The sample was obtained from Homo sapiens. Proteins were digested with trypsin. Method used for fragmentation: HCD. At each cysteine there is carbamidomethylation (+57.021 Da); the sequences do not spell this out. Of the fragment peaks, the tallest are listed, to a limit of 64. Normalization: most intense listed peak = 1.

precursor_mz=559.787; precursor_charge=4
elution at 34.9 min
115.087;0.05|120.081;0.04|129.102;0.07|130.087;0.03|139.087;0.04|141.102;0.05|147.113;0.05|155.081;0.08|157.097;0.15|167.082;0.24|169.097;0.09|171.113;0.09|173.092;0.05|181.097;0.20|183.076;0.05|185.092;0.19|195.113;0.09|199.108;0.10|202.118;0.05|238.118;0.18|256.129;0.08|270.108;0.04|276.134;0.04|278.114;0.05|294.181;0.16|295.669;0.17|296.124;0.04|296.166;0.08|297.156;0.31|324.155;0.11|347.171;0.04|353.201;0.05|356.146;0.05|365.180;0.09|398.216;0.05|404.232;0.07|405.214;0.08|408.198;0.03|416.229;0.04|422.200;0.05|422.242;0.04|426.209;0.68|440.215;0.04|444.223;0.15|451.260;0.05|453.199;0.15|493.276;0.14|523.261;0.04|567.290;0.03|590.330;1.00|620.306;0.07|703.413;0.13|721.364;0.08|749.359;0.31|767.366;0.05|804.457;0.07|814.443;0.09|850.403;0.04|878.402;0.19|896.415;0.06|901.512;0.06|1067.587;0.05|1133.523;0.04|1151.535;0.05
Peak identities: {"147.113": "y1 +K", "294.181": "y2 +F", "422.242": "y3 +Q", "493.276": "y4 +A", "590.330": "y5 +P", "295.669": "y5^2+", "703.413": "y6 +L", "804.457": "y7 +T", "901.512": "y8 +P", "451.260": "y8^2+", "444.223": "b4", "767.366": "b7 +PPE", "896.415": "b8 +E", "1151.535": "b11 +PSA", "129.102": "y1-18", "130.087": "y1-17", "404.232": "y3-18", "405.214": "y3-17", "1067.587": "y10-18", "183.076": "b2-18", "270.108": "b3-18", "426.209": "b4-18", "523.261": "b5-18", "749.359": "b7-18", "878.402": "b8-18", "1133.523": "b11-18", "173.092": "a2", "141.102": "int AP-28", "157.097": "int PS-28", "167.082": "int PS-18", "169.097": "int AP", "171.113": "int PT-28", "181.097": "int PT-18", "185.092": "int PS", "195.113": "int PP", "199.108": "int PT", "238.118": "int PSA-18", "256.129": "int PSA", "276.134": "int QF", "297.156": "int PAQ", "324.155": "int PPE", "347.171": "int AQF", "356.146": "int PEE", "440.215": "int PSAPS", "453.199": "int PPEE", "120.081": "imm(F)"}
Peptide: EASRPPEEPSAPSPTLPAQFK [99%]
Chemical formula: C99H154N26O33; Explained intensity: 86%; Bonds covered: 12 of 20; From protein: Negative elongation factor A (NELFA, Q9H3P2); Location: 351-371; Organism: Homo sapiens; Residues the ladder does not order: E1-R4, P5-E7, P9-A11, P12-S13